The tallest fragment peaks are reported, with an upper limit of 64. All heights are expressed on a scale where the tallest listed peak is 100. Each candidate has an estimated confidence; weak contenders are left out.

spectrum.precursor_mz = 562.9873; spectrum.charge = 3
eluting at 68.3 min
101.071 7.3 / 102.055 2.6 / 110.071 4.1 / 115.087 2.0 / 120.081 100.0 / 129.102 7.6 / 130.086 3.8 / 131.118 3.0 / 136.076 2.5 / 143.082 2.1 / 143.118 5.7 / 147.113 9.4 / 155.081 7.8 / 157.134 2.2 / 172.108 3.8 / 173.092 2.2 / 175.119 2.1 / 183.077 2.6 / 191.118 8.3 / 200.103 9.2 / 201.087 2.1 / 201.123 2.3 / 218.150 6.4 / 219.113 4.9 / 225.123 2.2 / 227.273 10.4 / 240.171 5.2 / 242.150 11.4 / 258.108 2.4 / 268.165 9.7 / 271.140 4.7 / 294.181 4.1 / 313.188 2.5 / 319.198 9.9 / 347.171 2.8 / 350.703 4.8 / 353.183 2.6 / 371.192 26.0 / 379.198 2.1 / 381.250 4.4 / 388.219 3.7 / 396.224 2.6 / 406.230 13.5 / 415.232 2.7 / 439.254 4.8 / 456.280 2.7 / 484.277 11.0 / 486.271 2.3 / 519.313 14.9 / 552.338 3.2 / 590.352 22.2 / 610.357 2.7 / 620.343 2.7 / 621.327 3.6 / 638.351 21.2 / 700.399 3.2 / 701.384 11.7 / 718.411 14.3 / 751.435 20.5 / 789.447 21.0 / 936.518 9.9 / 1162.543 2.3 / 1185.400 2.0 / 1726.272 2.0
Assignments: y1 +K = 147.113, y2 +A = 218.150, y3 +T = 319.198, y4 +S = 406.230, y5 +L = 519.313, y6 +A = 590.352, y7 +Q = 718.411, y8 +A = 789.447, y9 +F = 936.518, b2 +IQ = 242.150, b3 +E = 371.192, b4 +L = 484.277, b6 +PG = 638.351, b7 +I = 751.435, y1-H2O = 129.102, y1-NH3 = 130.086, y2-NH3 = 201.123, y4-H2O = 388.219, y7-H2O = 700.399, y7-NH3 = 701.384, y7-H2O(2+) = 350.703, b2-NH3 = 225.123, b3-H2O = 353.183, b6-H2O = 620.343, b6-NH3 = 621.327, a4 = 456.280, a6 = 610.357, int(PG) = 155.081, int(AQ-CO) = 172.108, int(TA) = 173.092, int(FA-CO) = 191.118, int(AQ) = 200.103, int(FA) = 219.113, int(QE) = 258.108, int(LPG) = 268.165, int(AQA) = 271.140, int(QAL) = 313.188, int(FAQ) = 347.171, int(LPGI) = 381.250, int(PGIF) = 415.232, int(PGIFA) = 486.271, immonium Q = 101.071, immonium E = 102.055, immonium F = 120.081
Suggested sequence: IQELPGIFAQALSTAK, probability 0.99
Mods: none
Theoretical neutral mass: 1685.9352 Da
Explained intensity: 87%
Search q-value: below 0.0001
Neutral mass: 1685.940 Da
Residues whose order the peaks leave open: I1-Q2, P5-G6

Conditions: Digested with trypsin. Acquired with HCD fragmentation.